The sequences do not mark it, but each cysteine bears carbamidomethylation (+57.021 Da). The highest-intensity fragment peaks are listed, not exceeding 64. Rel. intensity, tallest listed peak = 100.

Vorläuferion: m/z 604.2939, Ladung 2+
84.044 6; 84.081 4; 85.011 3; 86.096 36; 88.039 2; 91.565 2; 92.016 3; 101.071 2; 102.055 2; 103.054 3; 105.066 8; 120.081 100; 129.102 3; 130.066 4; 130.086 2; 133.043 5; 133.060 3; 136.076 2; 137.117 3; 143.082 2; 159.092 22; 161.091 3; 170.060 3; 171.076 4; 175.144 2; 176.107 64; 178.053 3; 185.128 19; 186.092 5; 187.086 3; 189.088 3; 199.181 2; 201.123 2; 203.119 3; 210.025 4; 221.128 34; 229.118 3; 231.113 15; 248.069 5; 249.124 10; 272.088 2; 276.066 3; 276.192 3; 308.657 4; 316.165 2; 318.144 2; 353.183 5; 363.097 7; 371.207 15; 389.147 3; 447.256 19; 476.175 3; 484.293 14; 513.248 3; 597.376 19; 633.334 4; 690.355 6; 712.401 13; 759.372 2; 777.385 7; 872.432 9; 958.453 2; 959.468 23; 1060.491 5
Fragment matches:
- 185.13: y(1) +R[Label:13C(6)15N(4)]
- 371.21: y(2) +W
- 484.29: y(3) +L
- 597.38: y(4) +L
- 712.40: y(5) +D
- 872.43: y(6) +C
- 959.47: y(7) +S
- 249.12: b(2) +FT
- 231.11: b(2)-18
- 318.14: b(3)-18
- 221.13: a(2)
- 161.09: internal TS-28
- 171.08: internal TS-18
- 189.09: internal TS
- 201.12: internal DL-28
- 229.12: internal DL
- 248.07: internal SC
- 276.07: internal CD
- 363.10: internal SCD
- 389.15: internal CDL
- 86.10: imm L/I
- 88.04: imm D
- 120.08: imm F
- 133.04: imm C(cam)
- 159.09: imm W
Peptide: FTSCDLLWR[Label:13C(6)15N(4)]
Match confidence: very high
Other candidates: none found
Molecular formula: C48[13C]6H80N10[15N]4O15S | Mass error: +0.1 ppm | Bonds covered: 7 of 8 | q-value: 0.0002 | Observed mass: 1206.573 Da | Order not fixed by the main ion series: F1-T2

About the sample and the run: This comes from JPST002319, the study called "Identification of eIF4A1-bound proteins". The sample material stems from Homo sapiens. Sample details: strain: HEK293; material: cells; extract: streptavidin pulldown; silac mix: light naive cells vs heavy SBP-tagged eIF4A1-expressing cells. Digestion protease: trypsin. Data were collected on Q Exactive.